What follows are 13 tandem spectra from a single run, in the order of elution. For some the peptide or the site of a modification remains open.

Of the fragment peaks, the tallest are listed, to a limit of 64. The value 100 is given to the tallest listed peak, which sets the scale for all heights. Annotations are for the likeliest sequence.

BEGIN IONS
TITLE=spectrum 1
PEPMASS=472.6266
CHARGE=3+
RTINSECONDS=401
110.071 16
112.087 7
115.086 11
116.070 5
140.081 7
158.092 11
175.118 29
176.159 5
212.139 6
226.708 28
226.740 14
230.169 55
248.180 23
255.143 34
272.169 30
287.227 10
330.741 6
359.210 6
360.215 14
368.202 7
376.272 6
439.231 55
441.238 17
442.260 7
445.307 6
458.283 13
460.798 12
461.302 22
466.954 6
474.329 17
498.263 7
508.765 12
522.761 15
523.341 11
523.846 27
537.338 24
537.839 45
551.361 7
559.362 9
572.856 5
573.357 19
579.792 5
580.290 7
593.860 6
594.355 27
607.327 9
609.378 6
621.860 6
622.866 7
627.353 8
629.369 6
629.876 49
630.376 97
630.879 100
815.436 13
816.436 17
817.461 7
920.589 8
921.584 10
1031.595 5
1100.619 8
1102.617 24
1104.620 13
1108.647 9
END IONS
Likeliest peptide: not identified

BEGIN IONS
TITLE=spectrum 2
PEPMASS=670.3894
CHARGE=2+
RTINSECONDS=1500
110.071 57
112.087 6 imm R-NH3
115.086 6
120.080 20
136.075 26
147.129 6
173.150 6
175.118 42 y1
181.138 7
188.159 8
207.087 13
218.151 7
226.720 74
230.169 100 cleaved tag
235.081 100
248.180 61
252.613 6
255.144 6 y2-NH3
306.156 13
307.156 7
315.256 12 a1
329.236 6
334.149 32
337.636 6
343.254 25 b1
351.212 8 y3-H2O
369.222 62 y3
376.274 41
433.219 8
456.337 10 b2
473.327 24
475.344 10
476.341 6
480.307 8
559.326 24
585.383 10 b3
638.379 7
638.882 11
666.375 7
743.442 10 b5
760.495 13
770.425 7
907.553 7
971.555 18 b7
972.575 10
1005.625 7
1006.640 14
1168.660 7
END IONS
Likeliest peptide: [+229.1629]-LIEGTIDPPR (probable)
Precursor error: -5.0 ppm
Bond coverage: 6 of 9
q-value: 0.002
Source protein: Amino acid transporter AVT6E (AVT6E, Q9M8L9)
Residues: 249-258
Order taken from the database: G4-T5, I6-D7

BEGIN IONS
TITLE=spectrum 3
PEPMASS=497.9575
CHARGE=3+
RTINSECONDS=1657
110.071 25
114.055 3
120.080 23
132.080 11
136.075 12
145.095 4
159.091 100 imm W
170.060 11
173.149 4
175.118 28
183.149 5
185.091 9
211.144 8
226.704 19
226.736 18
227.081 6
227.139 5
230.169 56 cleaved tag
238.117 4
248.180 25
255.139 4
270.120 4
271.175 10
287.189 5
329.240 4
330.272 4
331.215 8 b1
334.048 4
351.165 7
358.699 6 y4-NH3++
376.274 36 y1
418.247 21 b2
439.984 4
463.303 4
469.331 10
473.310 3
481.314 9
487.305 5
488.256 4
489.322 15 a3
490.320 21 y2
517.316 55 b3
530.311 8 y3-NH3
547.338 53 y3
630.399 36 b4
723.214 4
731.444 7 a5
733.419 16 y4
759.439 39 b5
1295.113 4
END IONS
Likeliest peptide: [+229.1629]-TSVLEWGNK[+229.1629] (probable)
Precursor error: +0.5 ppm
Bond coverage: 8 of 8
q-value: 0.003
Order taken from the database: none

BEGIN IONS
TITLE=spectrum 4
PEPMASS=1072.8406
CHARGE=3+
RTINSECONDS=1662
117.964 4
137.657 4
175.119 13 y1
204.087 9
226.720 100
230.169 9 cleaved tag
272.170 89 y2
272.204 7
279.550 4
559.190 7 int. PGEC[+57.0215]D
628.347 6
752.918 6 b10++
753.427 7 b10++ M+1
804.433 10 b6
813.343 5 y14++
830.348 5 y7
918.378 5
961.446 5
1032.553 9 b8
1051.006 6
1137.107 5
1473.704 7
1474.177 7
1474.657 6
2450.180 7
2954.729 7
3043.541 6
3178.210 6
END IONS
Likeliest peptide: [+229.1629]-SSVSVDLDK[+229.1629]DSNSFC[+57.0215]LSSPGEC[+57.0215]DPR (probable)
Precursor error: -3.6 ppm
Bond coverage: 7 of 24
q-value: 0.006
Order taken from the database: S1-D6, L7-D8, K9-D10, N12-S18, P19-D23

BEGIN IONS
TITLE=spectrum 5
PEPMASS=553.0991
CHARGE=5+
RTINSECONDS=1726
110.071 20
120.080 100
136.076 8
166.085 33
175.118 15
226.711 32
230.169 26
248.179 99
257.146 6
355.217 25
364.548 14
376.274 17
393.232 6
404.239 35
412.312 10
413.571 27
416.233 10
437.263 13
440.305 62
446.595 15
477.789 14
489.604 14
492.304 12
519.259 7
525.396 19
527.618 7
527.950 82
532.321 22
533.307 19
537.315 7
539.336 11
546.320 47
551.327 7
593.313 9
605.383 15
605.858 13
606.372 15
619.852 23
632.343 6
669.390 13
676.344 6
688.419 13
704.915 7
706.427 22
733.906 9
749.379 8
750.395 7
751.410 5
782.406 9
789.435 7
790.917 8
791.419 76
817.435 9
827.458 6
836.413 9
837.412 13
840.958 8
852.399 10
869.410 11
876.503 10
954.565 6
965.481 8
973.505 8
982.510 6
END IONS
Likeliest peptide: none found

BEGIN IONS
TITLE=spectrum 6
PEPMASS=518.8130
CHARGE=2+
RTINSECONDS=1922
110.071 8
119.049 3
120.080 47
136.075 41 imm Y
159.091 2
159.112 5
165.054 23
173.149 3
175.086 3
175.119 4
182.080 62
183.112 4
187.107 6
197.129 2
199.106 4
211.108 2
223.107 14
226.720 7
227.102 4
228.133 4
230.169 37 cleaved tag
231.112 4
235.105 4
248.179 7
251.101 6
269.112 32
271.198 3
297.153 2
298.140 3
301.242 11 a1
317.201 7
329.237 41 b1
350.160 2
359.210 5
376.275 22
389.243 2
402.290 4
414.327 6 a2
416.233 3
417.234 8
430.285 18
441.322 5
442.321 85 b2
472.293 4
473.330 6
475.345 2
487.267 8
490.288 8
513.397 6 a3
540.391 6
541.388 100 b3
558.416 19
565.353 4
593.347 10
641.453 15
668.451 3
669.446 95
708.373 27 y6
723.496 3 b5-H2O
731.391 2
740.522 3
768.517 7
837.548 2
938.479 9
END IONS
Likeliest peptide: [+229.1629]-VLVLSYN (outside chance)

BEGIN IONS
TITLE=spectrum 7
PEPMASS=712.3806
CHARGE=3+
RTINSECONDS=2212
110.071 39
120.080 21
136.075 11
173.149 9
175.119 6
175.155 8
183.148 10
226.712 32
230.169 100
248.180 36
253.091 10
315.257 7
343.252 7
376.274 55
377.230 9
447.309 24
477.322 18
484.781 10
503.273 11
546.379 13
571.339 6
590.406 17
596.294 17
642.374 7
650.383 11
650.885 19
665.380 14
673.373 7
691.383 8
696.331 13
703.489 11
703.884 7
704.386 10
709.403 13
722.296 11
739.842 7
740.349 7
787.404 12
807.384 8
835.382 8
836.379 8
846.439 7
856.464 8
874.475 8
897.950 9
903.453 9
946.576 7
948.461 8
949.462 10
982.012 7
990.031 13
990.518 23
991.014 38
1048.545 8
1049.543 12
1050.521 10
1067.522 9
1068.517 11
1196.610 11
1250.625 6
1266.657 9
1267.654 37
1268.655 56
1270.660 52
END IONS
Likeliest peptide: no reliable match

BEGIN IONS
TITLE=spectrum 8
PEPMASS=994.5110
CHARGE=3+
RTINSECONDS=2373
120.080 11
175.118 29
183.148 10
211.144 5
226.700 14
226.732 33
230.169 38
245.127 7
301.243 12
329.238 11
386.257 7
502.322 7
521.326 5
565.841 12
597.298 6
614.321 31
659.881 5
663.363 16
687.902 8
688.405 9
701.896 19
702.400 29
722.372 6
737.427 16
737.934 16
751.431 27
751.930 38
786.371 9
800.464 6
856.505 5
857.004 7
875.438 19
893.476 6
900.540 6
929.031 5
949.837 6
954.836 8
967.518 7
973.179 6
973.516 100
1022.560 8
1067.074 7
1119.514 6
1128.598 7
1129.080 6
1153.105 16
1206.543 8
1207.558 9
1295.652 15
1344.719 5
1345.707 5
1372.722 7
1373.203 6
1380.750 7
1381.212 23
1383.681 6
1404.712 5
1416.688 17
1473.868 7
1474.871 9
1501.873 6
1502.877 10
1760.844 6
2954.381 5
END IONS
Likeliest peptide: none found

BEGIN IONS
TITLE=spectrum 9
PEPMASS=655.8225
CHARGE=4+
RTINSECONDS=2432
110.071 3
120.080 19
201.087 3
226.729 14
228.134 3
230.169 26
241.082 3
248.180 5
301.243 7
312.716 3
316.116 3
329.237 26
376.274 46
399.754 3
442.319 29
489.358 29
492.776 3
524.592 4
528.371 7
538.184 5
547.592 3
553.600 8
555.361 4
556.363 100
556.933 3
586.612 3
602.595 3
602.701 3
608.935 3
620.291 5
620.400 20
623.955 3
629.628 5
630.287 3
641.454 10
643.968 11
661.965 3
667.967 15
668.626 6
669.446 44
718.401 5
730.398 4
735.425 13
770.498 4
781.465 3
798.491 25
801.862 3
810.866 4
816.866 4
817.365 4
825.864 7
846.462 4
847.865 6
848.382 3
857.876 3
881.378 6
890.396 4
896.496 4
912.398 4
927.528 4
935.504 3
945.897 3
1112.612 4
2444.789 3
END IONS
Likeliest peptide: unidentified

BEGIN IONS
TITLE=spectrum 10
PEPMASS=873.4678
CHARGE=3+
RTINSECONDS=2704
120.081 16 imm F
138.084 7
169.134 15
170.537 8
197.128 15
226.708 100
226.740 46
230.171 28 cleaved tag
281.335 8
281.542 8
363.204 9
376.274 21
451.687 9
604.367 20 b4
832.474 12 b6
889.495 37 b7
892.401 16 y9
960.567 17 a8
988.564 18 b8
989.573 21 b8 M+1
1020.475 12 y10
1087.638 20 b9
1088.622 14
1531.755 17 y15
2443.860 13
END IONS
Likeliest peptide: [+229.1629]-GFGILDGVVPVTTIQNSEGSSVGR (probable)
Precursor error: -3.8 ppm
Bond coverage: 7 of 23
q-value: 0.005
Order taken from the database: G1-I4, L5-D6, P10-I14, N16-R24

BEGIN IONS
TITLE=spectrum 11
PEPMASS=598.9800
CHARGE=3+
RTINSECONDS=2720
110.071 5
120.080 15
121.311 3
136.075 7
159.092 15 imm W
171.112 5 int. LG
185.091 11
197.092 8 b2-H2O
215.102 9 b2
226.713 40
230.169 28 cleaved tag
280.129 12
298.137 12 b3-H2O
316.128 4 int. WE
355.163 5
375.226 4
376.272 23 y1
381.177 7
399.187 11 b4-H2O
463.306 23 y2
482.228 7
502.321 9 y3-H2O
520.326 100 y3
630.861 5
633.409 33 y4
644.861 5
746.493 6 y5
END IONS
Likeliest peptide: [+42.0106]-ATTTTSWEELLGSK[+229.1629] (probable)
Precursor error: -3.8 ppm
Bond coverage: 6 of 13
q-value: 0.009
Source protein: Phospholipase A1-IIdelta (At2g42690, Q9SJI7)
Residues: 2-15
Order taken from the database: A1-T2, T3-E9

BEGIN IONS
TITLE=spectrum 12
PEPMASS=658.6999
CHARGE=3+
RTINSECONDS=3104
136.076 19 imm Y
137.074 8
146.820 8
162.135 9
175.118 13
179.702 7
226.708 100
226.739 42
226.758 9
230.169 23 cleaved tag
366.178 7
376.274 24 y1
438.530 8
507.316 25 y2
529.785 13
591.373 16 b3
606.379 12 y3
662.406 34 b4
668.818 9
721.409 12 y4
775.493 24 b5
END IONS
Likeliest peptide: [+229.1629]-TFLALVDTYDVMK[+229.1629] (probable)
Precursor error: -8.6 ppm
Bond coverage: 7 of 12
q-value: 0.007
Order taken from the database: T1-L3, V6-Y9

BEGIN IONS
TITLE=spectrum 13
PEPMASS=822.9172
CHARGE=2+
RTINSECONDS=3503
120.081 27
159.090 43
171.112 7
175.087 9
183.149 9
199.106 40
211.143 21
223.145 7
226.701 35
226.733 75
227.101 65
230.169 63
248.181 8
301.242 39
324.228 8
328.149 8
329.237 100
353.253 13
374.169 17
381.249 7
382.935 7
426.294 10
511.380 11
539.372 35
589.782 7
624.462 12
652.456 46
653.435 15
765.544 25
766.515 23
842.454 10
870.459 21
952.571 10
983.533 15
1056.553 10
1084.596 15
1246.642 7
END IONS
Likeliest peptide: not identified

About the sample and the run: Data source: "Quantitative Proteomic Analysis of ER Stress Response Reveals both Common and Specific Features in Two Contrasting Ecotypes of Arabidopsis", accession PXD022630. The sample comes from Arabidopsis thaliana. Conditions of this sample: material: whole seedlings. Peptides were produced with trypsin as the protease. Which instrument and fragmentation? Q Exactive and HCD.